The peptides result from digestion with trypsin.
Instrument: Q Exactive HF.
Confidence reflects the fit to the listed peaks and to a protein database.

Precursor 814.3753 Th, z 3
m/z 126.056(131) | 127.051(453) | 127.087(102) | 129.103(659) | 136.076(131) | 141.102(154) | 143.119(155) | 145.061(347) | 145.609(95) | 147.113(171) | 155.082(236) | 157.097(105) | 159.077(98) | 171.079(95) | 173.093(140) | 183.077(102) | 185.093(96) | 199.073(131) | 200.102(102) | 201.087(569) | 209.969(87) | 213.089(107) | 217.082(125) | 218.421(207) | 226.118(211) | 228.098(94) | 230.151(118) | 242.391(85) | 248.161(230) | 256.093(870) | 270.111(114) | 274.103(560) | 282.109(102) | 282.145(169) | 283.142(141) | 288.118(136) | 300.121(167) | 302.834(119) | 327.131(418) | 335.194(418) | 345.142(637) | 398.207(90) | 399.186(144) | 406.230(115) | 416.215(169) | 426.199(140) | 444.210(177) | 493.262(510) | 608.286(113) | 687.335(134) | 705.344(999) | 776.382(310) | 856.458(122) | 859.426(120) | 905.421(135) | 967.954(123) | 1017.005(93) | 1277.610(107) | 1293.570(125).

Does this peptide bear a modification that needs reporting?
Yes: oxidation on M16.

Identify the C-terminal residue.
Lysine, written K.

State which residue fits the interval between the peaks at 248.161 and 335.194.
A residue mass of 87.032, that of serine (S), matches the observed gap of 87.033.

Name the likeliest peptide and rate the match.
GSEAVDSTLGRASASM(ox)EAPDSASTK (prob. 0.99)

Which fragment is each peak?
127.051 [b2-H2O+], 129.103 [y1-H2O+], 145.061 [b2+], 147.113 [y1+], 159.077 [AS internal], 173.093 [EA-CO internal], 183.077 [EA-H2O internal], 185.093 [PD-CO internal], 199.073 [SE-H2O internal], 201.087 [EA internal], 213.089 [PD internal], 217.082 [SE internal], 230.151 [y2-H2O+], 248.161 [y2+], 256.093 [b3-H2O+], 270.111 [SEA-H2O internal], 274.103 [b3+], 282.109 [PDS-H2O internal], 288.118 [SEA internal], 300.121 [PDS internal], 327.131 [b4-H2O+], 335.194 [y3+], 345.142 [b4+], 406.230 [y4+], 416.215 [a5+], 426.199 [b5-H2O+], 444.210 [b5+], 493.262 [y5+], 608.286 [y6+], 687.335 [y7-H2O+], 705.344 [y7+], 776.382 [y8+], 905.421 [y9+]

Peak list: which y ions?
y1, y2, y3, y4, y5, y6, y7, y8 and y9.

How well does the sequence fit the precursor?
The m/z calculates to 814.3747, so the error is +0.7 ppm.

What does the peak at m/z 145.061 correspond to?
The peak at m/z 145.061 is b2+: the first 2 residues (GS), charge 1+.

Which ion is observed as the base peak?
That peak, m/z 705.344, is y7+: the last 7 residues (PDSASTK), charge 1+.